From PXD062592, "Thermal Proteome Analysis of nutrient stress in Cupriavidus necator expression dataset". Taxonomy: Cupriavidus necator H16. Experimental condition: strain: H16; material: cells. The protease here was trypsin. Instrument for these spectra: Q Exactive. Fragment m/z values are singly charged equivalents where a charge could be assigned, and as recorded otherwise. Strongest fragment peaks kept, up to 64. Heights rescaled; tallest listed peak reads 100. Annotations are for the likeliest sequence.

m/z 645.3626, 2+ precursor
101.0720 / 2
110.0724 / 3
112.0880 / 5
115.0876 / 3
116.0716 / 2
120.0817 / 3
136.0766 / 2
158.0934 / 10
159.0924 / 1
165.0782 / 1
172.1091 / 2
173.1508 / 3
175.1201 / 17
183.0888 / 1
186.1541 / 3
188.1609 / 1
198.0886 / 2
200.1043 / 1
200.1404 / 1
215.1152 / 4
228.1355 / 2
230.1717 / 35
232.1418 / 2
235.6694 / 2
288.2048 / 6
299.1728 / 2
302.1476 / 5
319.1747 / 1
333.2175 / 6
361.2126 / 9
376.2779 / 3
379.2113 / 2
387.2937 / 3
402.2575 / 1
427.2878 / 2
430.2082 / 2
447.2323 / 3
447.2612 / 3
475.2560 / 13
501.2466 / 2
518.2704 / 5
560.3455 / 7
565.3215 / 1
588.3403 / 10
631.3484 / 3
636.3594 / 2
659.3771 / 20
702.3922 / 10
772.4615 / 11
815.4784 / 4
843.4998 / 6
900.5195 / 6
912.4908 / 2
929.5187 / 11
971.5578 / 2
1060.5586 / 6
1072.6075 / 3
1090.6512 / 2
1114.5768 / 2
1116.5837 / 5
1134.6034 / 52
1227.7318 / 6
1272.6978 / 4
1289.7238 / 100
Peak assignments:
ion	m/z
y1	175.1201
y2	232.1418
y3	319.1747
y5	447.2323
y6	518.2704
y8	702.3922
y9	815.4784
y10	929.5187
b1	361.2126
b2	475.2560
b3	588.3403
b4	659.3771
b5	772.4615
b6	843.4998
b7	900.5195
b8	971.5578
y1-NH3	158.0934
y2-NH3	215.1152
y3-NH3	302.1476
y5-NH3	430.2082
y6-NH3	501.2466
y10-NH3	912.4908
a1	333.2175
a2	447.2612
a3	560.3455
p-H2O++	636.3594
p	1289.7238
int AGA	200.1043
int NIA	299.1728
imm. R-NH3	112.0880
whole tag	230.1717
Top hit: (tmt)-MNIAIAGASGR - 99%
Formula: C51[13C]4H97N16[15N]O16S
Bond coverage: 10 of 10
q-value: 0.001
Taxon: Cupriavidus necator
Stretches of unproven order: none